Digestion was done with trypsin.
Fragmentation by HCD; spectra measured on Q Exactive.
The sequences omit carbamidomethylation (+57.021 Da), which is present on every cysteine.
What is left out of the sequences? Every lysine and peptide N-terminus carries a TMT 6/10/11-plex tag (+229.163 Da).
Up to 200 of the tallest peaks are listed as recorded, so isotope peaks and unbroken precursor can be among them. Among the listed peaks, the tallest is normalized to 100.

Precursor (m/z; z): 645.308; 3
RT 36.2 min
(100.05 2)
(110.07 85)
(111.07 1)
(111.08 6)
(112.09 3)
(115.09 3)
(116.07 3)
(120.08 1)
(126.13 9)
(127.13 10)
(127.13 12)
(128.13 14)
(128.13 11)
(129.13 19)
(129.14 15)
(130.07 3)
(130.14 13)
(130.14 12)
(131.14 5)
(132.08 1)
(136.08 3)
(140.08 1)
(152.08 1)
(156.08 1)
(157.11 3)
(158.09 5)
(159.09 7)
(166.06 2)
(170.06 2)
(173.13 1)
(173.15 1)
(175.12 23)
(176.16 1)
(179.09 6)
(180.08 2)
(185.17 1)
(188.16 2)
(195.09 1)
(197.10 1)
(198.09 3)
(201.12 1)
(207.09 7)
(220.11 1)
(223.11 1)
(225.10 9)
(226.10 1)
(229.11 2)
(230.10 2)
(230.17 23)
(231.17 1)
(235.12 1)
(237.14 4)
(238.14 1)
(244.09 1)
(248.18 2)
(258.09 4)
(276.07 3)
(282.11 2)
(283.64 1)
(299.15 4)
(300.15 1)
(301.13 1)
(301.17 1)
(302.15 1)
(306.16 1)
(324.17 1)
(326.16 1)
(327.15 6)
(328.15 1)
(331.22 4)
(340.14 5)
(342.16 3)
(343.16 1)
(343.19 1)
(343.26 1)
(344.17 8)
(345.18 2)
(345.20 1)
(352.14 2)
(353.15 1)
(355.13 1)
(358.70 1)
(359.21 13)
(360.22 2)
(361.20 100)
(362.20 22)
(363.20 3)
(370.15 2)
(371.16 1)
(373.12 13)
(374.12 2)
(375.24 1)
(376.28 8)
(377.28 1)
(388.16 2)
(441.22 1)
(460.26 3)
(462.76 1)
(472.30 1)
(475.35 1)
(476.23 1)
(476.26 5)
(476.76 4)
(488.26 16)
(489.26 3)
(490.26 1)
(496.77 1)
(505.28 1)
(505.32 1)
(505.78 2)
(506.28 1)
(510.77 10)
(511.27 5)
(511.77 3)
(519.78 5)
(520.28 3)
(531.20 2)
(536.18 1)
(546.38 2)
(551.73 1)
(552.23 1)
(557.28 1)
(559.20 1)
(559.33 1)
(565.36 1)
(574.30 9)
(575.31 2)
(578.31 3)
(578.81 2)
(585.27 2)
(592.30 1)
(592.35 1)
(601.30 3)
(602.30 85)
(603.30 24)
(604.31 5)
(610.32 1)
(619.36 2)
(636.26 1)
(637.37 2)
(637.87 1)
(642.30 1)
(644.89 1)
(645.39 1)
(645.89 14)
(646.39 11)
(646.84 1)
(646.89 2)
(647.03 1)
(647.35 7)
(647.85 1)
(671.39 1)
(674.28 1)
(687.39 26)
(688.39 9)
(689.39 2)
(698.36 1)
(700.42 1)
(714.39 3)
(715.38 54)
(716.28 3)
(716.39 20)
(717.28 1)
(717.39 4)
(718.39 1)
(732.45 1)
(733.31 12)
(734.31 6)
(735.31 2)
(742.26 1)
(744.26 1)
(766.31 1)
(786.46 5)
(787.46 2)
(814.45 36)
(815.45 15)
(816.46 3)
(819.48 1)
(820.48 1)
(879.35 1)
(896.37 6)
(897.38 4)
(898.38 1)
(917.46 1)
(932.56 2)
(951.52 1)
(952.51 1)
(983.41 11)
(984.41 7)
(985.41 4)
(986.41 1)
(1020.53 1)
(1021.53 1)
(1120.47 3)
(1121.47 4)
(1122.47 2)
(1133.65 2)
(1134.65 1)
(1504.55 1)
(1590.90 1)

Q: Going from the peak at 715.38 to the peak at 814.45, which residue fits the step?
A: The gap equals 99.07 and corresponds to valine (V), which has a residue mass of 99.07.

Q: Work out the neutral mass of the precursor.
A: M = (m/z − 1.00728) × 3 = 1932.902 Da.

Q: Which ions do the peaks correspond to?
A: 175.12 y1 +R; 361.20 y2 +W; 476.23 y3 +D; 636.26 y4 +C; 733.31 y5 +P; 896.37 y6 +Y; 983.41 y7 +S; 1120.47 y8 +H; 359.21 b1 +E; 488.26 b2 +E; 602.30 b3 +N; 715.38 b4 +I; 814.45 b5 +V; 951.52 b6 +H; 476.26 b6 2+; 519.78 b7 2+ +S; 157.11 y1-H2O; 158.09 y1-NH3; 343.19 y2-H2O; 344.17 y2-NH3; 716.28 y5-NH3; 879.35 y6-NH3; 551.73 y8-H2O 2+; 585.27 b3-NH3; 698.36 b4-NH3; 1020.53 b7-H2O; 510.77 b7-H2O 2+; 592.30 b8-H2O 2+; 331.22 a1; 460.26 a2; 574.30 a3; 687.39 a4; 786.46 a5; 197.10 internal-HS-CO; 207.09 internal-HS-H2O; 225.10 internal-HS; 230.10 internal-PC-CO; 237.14 internal-VH; 244.09 internal-EN; 258.09 internal-PC; 276.07 internal-CD; 306.16 internal-VHS-H2O; 324.17 internal-VHS; 370.15 internal-HSY-H2O; 373.12 internal-PCD; 388.16 internal-HSY; 536.18 internal-YPCD; 559.20 internal-PCDW; 110.07 immonium H; 112.09 immonium R-NH3; 136.08 immonium Y; 159.09 immonium W; 230.17 cleaved tag; 126.13 reporter ion; 127.13 reporter ion; 127.13 reporter ion; 128.13 reporter ion; 128.13 reporter ion; 129.13 reporter ion; 129.14 reporter ion; 130.14 reporter ion; 130.14 reporter ion; 131.14 reporter ion; 111.08 immonium H isotope; 226.10 internal-HS isotope; 231.17 cleaved tag isotope; 238.14 internal-VH isotope; 345.18 y2-NH3 isotope; 360.22 b1 isotope; 362.20 y2 isotope; 363.20 y2 2nd isotope; 371.16 internal-HSY-H2O isotope; 374.12 internal-PCD isotope; 476.76 b6 2+ isotope; 489.26 b2 isotope; 490.26 b2 2nd isotope; 511.27 b7-H2O 2+ isotope; 511.77 b7-H2O 2+ 2nd isotope; 520.28 b7 2+ isotope; 552.23 y8-H2O 2+ isotope; 575.31 a3 isotope; 603.30 b3 isotope; 604.31 b3 2nd isotope; 688.39 a4 isotope; 689.39 a4 2nd isotope; 716.39 b4 isotope; 717.28 y5-NH3 isotope; 717.39 b4 2nd isotope; 718.39 b4 3rd isotope; 734.31 y5 isotope; 735.31 y5 2nd isotope; 787.46 a5 isotope; 815.45 b5 isotope; 816.46 b5 2nd isotope; 897.38 y6 isotope; 898.38 y6 2nd isotope; 952.51 b6 isotope; 984.41 y7 isotope; 985.41 y7 2nd isotope; 986.41 y7 3rd isotope; 1021.53 b7-H2O isotope; 1121.47 y8 isotope; 1122.47 y8 2nd isotope

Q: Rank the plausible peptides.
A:
1. EENIVHSYPCDWR [0.99]

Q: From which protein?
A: Isoleucine--tRNA ligase, mitochondrial (Iars2, Q8BIJ6), residues 456 to 468.